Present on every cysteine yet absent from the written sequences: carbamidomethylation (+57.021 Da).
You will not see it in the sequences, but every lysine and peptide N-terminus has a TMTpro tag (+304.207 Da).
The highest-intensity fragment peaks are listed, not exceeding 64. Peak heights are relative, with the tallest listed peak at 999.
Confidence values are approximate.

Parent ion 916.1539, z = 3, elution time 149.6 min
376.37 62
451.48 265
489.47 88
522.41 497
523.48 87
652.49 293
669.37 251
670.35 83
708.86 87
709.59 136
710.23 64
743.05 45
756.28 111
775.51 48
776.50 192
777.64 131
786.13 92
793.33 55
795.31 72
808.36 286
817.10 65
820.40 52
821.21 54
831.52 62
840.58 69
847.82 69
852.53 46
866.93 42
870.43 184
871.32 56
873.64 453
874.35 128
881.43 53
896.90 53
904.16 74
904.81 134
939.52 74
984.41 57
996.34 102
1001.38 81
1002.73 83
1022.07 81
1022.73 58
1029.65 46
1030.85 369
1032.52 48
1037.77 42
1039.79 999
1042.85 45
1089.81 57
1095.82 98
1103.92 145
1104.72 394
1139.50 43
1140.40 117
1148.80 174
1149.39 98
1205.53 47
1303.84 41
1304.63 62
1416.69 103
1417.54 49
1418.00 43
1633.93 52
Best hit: AIGTEPDTDVLSEIMNSFAK
Probability correct: 99%
Theoretical neutral mass: 2745.4392 Da
Error: +0.2 ppm
Explained intensity: 59%
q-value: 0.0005
Protein match: Ran-binding protein 6 (Ranbp6, Q8BIV3)
Protein's organism: Mus musculus
Neutral mass: 2745.440 Da
Peak annotations: y1 = 451.48, y2 = 522.41, y3 = 669.37, y4 = 756.28, y5 = 870.43, y6 = 1001.38, b1 = 376.37, b2 = 489.47, b5 = 776.50, b8 = 1089.81, b10 = 1303.84, b11 = 1416.69, b11 2+ = 708.86, b13 2+ = 817.10, b16 2+ = 996.34, b17 2+ = 1039.79, b19 2+ = 1148.80, y5-H2O = 852.53, b17-H2O 2+ = 1030.85, b10 2+ or y3-NH3 = 652.49, b6 or b14 2+ = 873.64, y2 iso1 = 523.48, y3 iso1 = 670.35, y5 iso1 = 871.32, b11 iso1 = 1417.54

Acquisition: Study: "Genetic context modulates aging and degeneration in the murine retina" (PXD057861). Origin (species): Mus musculus. Conditions of this sample: material: retina; mixed conditions: nine mouse strains at 4, 12 and 18 months, both sexes, plus pooled carrier channel. Cleavage enzyme: trypsin. MS/MS on Orbitrap Eclipse, fragmentation by CID. Low-resolution MS/MS; allow 0.5 m/z on fragment masses.